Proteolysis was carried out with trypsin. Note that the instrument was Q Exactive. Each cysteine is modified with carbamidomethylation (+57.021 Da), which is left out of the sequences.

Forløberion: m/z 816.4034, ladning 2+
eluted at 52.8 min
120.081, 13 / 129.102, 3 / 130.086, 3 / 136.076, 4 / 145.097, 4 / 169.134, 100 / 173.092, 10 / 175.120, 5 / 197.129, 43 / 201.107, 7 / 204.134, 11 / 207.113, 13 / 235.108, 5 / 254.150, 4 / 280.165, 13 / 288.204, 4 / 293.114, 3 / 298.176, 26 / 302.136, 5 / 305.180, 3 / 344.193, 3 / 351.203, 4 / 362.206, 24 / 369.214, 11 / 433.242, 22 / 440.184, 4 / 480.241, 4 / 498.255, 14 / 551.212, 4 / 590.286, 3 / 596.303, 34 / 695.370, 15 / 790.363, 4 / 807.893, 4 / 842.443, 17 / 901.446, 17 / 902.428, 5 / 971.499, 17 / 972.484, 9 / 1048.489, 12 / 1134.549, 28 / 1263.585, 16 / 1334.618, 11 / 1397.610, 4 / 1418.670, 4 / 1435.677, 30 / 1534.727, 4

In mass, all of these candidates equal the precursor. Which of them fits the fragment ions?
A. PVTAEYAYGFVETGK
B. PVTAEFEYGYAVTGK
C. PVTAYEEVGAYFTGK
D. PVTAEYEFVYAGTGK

D, i.e. PVTAEYEFVYAGTGK.

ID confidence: secure, 99%
Fragment assignments: 204.134 is y2; 305.180 is y3; 362.206 is y4; 433.242 is y5; 596.303 is y6; 695.370 is y7; 842.443 is y8; 1134.549 is y10; 1263.585 is y11; 1334.618 is y12; 1435.677 is y13; 1534.727 is y14; 197.129 is b2; 298.176 is b3; 369.214 is b4; 498.255 is b5; 790.363 is b7; 129.102 is y1-H2O; 130.086 is y1-NH3; 344.193 is y4-H2O; 280.165 is b3-H2O; 351.203 is b4-H2O; 480.241 is b5-H2O; 169.134 is a2; 807.893 is prec-NH3^2; 145.097 is int(TA-CO); 173.092 is int(TA); 207.113 is int(YA-CO); 235.108 is int(YA); 293.114 is int(EY); 302.136 is int(TAE); 440.184 is int(YEF); 120.081 is F immonium; 136.076 is Y immonium